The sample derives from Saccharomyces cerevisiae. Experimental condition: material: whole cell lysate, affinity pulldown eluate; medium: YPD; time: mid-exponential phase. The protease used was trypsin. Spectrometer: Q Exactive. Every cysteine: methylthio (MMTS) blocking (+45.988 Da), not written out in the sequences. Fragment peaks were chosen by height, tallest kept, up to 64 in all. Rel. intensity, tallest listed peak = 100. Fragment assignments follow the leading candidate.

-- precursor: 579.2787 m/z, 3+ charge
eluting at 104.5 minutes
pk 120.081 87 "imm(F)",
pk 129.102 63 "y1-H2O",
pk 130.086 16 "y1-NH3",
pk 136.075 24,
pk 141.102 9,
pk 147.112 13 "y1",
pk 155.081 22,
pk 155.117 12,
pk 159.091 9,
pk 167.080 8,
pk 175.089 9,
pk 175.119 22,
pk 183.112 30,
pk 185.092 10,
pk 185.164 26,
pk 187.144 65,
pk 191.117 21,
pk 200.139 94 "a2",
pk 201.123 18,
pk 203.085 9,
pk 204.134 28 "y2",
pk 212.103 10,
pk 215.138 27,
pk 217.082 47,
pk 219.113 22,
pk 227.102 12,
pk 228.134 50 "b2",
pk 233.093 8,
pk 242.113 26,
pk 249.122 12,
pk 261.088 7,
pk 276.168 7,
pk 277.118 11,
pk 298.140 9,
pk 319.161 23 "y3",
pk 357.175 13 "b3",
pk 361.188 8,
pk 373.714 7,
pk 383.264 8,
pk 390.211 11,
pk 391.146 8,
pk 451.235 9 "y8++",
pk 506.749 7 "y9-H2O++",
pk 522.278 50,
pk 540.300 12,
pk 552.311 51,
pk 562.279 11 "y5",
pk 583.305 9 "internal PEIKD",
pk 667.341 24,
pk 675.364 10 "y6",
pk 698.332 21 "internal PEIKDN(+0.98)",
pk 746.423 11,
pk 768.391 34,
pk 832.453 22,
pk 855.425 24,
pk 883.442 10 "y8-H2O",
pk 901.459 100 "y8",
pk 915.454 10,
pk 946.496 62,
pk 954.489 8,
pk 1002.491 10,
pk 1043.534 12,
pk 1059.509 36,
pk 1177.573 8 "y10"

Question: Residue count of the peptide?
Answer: The peptide has 15 residues.

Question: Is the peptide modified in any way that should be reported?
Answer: Yes, it carries deamidation on N13.

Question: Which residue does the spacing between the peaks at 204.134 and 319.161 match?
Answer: Gap of 115.027 observed, consistent with residue mass 115.027 for asparagine (N) with deamidation.

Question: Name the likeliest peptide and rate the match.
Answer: NLEMAFEPEIKDN(+0.98)GK
P(correct): 0.99